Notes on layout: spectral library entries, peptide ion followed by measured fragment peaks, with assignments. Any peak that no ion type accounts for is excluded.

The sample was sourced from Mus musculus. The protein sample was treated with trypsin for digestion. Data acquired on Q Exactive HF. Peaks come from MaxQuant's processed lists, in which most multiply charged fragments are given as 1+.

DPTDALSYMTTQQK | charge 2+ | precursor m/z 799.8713
147.113 4 y(1)
185.092 26 a(2)
199.108 5 int(PT)
213.087 19 b(2)
217.082 6 int(TD)
230.113 3 int(TQ)
258.145 7 y(2)-NH3
270.108 4 int(TDA-H2O)
275.171 6 y(2)
288.119 7 int(TDA)
296.124 12 b(3)-H2O
314.134 28 b(3)
385.172 14 int(PTDA)
385.219 9 y(3)-H2O
386.203 6 y(3)-NH3
403.229 4 y(3)
411.152 14 b(4)-H2O
429.161 21 b(4)
472.203 6 a(5)
482.186 2 b(5)-H2O
498.256 2 int(PTDAL)
500.199 59 b(5)
504.277 20 y(4)
585.287 10 a(6)
595.271 3 b(6)-H2O
605.325 20 y(5)
613.283 31 b(6)
682.302 3 b(7)-H2O
700.312 2 b(7)
736.366 25 y(6)
863.382 2 b(8)
899.428 37 y(7)
986.461 100 y(8)
1099.546 52 y(9)
1170.585 36 y(10)
1285.604 30 y(11)
1386.656 12 y(12)
Match probability: 99%

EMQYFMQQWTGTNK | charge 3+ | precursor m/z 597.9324
159.092 53 immonium W
233.095 13 a(2)
243.080 26 b(2)-H2O
244.129 9 y(2)-NH3
261.156 20 y(2)
362.206 13 y(3)
371.138 82 b(3)-H2O
389.149 24 b(3)
419.226 55 y(4)
520.273 100 y(5)
534.202 38 b(4)-H2O
706.352 76 y(6)
817.385 36 y(7)-NH3
834.411 19 y(7)
Match probability: 99%

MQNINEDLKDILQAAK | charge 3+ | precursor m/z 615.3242
147.113 9 y(1)
200.139 25 y(2)-H2O
201.124 7 y(2)-NH3
218.150 10 y(2)
226.083 3 int(NE-H2O)
228.133 7 int(NI)
242.149 7 int(LQ)
243.080 8 b(2)-NH3
243.109 4 int(QN)
244.093 5 int(NE)
260.106 39 b(2)
289.187 6 y(3)
359.120 7 int(NED)
374.148 16 b(3)
417.244 7 y(4)
443.771 5 y(8) 2+
530.327 6 y(5)
758.441 43 y(7)
847.961 4 y(15)-H2O 2+
999.620 27 y(9)
1357.732 43 y(12)
1584.859 100 y(14)
1694.903 9 y(15)-H2O
1695.894 61 y(15)-NH3
Match probability: 99%

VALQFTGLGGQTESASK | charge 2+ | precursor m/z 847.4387
143.118 4 a(2)
147.113 5 y(1)
171.113 23 b(2)
234.145 13 y(2)
242.150 33 int(LQ)
243.109 2 int(GGQ)
248.139 3 int(QF-CO)
249.123 3 int(FT)
276.134 5 int(QF)
284.197 16 b(3)
305.182 5 y(3)
313.187 17 int(ALQ)
389.219 2 int(LQF)
392.213 14 y(4)
412.255 11 b(4)
460.257 3 int(ALQF)
521.257 4 y(5)
559.326 3 b(5)
622.304 11 y(6)
660.371 2 b(6)
750.358 3 y(7)
753.382 2 y(15)-H2O 2+
762.381 3 y(15) 2+
807.384 26 y(8)
838.927 5 precursor-NH3 2+
864.405 97 y(9)
977.489 13 y(10)
1034.510 81 y(11)
1135.558 100 y(12)
1282.629 97 y(13)
1392.673 14 y(14)-H2O
1410.681 7 y(14)
Match probability: 99%